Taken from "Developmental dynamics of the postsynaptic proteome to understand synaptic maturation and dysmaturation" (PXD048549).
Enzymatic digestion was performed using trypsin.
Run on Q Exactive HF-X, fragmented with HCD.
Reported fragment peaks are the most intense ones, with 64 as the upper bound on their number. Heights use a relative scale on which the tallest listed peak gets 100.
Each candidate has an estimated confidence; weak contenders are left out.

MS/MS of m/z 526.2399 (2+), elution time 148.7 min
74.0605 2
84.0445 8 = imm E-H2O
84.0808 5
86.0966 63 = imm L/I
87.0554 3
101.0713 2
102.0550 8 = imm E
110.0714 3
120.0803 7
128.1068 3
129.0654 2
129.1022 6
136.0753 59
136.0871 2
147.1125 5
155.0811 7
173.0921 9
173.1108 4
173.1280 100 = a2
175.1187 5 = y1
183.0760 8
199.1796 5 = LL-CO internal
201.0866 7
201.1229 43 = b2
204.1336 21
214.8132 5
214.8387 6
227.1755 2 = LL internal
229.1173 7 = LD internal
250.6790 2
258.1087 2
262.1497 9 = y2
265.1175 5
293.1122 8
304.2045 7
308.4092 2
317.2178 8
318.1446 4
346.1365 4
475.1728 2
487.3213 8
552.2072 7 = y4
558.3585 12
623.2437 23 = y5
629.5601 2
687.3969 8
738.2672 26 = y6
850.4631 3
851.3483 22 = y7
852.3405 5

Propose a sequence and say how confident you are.
#1 SLLDAC(+58.01)ESR, probability 99%

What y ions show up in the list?
y1, y2, y4, y5, y6 and y7.

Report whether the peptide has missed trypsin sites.
No missed sites.

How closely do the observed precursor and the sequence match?
The calculated value is m/z 526.2399, and the resulting error is +0.1 ppm.